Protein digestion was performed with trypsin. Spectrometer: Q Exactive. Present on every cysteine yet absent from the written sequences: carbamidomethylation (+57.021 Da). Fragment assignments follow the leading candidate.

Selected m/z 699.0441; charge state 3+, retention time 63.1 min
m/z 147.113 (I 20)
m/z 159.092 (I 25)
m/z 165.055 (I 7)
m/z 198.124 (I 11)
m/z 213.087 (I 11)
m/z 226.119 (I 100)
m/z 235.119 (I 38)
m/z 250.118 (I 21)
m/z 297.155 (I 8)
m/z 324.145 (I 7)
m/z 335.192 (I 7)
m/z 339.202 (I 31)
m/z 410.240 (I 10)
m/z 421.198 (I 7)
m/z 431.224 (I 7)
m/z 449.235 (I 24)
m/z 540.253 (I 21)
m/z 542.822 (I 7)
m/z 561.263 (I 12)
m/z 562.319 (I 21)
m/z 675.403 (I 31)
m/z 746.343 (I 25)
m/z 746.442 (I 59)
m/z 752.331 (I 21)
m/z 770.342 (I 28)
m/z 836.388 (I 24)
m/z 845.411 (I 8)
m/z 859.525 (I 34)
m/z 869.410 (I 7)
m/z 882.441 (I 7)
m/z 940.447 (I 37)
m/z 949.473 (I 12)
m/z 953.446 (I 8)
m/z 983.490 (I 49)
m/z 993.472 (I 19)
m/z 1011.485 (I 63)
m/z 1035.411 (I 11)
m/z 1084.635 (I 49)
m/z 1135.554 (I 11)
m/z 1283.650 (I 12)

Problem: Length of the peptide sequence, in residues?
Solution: Its length is 20 residues.

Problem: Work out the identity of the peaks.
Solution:
ion	m/z
y1	147.113
int(PQ-28)	198.124
b2-18	213.087
int(PQ)	226.119
int(APQ)	297.155
y3	335.192
int(PQL)	339.202
int(APQL)	410.240
y4-18	431.224
y4	449.235
b5-18	540.253
y10^2	542.822
y5	562.319
y6	675.403
y7	746.442
b7-18	752.331
b7	770.342
y8	859.525
b8	869.410
b9	940.447
a10	983.490
b10-18	993.472
b10	1011.485
y10	1084.635

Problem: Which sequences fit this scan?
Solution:
#1 ETGRNPDVAAPQLALINTSK, 0.99
Looks chimeric with: LAWVGHDSSISVVNAANDNK/3 at m/z 699.68, with y5 561.263, y7 746.343, y8 845.411, b9 953.446